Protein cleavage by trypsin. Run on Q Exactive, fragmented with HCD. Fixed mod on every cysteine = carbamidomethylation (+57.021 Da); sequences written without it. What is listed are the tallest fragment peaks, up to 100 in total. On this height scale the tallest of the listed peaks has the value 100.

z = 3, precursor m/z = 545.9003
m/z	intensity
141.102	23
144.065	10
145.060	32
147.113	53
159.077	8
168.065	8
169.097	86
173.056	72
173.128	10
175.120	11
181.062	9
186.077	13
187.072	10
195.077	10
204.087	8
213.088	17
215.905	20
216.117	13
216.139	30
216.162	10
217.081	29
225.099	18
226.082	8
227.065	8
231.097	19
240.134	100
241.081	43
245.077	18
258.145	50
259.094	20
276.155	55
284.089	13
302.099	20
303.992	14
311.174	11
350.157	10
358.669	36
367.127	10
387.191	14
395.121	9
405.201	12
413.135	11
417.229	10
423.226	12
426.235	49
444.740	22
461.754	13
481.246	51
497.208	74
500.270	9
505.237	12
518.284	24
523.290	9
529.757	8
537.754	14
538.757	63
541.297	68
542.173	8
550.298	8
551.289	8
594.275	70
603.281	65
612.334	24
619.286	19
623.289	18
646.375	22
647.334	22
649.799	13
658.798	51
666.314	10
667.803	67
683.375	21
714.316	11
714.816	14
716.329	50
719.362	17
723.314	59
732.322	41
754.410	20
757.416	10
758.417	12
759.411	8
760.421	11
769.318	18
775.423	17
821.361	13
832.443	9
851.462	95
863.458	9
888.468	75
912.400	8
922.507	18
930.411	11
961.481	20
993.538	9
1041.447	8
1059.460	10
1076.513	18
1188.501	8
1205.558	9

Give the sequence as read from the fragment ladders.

The neutral mass is 1634.679 Da for the 3+ precursor at m/z 545.9003.

We read the y series from the C-terminus, starting from water plus a proton (19.018):
y1 147.113: +128.095 = K
y2 276.155: +129.042 = E
y3 405.201: +129.046 = E
y4 518.284: +113.083 = L/I
y5 646.375: +128.091 = K
y6 775.423: +129.048 = E
y8 961.481: +186.058 = a gap consistent with A + D, or E + G
y9 1076.513: +115.032 = D
y10 1205.558: +129.045 = E
The gap from the last y ion to the whole peptide (MH+) is 430.13, which corresponds to an open gap

b series, reading in from the N-terminus, initial value a proton (1.007):
b2 173.056: +172.049 = a gap consistent with D + G
b3 302.099: +129.043 = E

Across the two ladders, b 302.099 to the complement of y 1205.558: 129.04 = E

That gives (172.049 Da)EEED(186.058 Da)EKLEEK; these steps do not settle the rest. L stands for leucine or isoleucine, which have the same mass.

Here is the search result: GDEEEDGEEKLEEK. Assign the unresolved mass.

172.049 Da is GD, whose residues add up to 172.048.
186.058 Da is GE, whose residues add up to 186.064.
Peptide mass: 1634.680 Da (calculated).

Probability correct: 0.99
Fragment ions: 145.06 [a2], 147.11 [y1], 173.06 [b2], 258.15 [y2-H2O], 276.16 [y2], 284.09 [b3-H2O], 302.10 [b3], 387.19 [y3-H2O], 405.20 [y3], 413.14 [b4-H2O], 481.25 [y8^2], 500.27 [y4-H2O], 518.28 [y4], 529.76 [y9-H2O^2], 538.76 [y9^2], 542.17 [b5-H2O], 594.28 [y10-H2O^2], 603.28 [y10^2], 646.38 [y5], 658.80 [y11-H2O^2], 667.80 [y11^2], 723.31 [y12-H2O^2], 732.32 [y12^2], 757.42 [y6-H2O], 775.42 [y6], 961.48 [y8], 1076.51 [y9], 1205.56 [y10]